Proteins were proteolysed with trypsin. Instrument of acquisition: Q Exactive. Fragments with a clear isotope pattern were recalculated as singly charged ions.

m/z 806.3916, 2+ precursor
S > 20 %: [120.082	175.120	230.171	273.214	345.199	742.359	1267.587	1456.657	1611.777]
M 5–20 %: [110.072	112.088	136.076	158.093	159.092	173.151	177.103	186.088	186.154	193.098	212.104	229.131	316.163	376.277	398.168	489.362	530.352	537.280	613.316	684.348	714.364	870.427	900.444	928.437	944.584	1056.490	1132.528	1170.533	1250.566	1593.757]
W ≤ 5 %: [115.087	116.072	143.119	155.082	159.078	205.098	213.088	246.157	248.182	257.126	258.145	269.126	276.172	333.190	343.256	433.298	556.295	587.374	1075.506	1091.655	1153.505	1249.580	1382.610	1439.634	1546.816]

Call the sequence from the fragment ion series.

Precursor m/z = 806.3916, charge = 2+, neutral mass = 1610.769 Da.

y-ion series, C-terminus onward, starting at 19.018 (water plus a proton):
y1 175.120: +156.102 = R
y2 246.157: +71.037 = A
y3 333.190: +87.033 = S
y5 537.280: +204.090 = a mass that would fit F + G
y6 684.348: +147.068 = F
y7 870.427: +186.079 = W
y? 1056.490: +186.063 = a mass that would fit W, or A + D, or E + G
y? 1170.533: +114.043 = N
y? 1267.587: +97.054 = P
Taking the last y ion from MH+ leaves 344.19 = D with the terminal +229.16

From the N-terminus, the b series, with one proton (1.007) as its origin:
b1 345.199: +344.192 = D with the terminal +229.16
b3 556.295: +211.096 = a mass that would fit N + P
b4 613.316: +57.021 = G
b5 742.359: +129.043 = E
b6 928.437: +186.078 = W
b7 1075.506: +147.069 = F
b8 1132.528: +57.022 = G

Given the precursor mass, the b ion at 1132.528 and the y ion at 333.190 break bonds that are 147.07 apart: F

The matching peptide is [TMT6plex]-DPNGEWFGFSAR; 1610.768 Da is its calculated mass.

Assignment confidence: 99%
Interpreted peaks:
112.09 imm R-NH3
120.08 imm F
158.09 y1-NH3+
159.08 SA internal
159.09 imm W
175.12 y1+
177.10 FG-CO internal
205.10 FG internal
212.10 PN internal
229.13 y2-NH3+
230.17 tag ion
246.16 y2+
269.13 PNG internal
316.16 y3-NH3+
333.19 y3+
345.20 b1+
398.17 PNGE internal
537.28 y5+
556.30 b3+
613.32 b4+
684.35 y6+
714.36 a5+
742.36 b5+
870.43 y7+
900.44 a6+
928.44 b6+
1056.49 y9+
1075.51 b7+
1132.53 b8+
1153.51 y10-NH3+
1170.53 y10+
1249.58 y11-H2O+
1250.57 y11-NH3+
1267.59 y11+
1611.78 parent+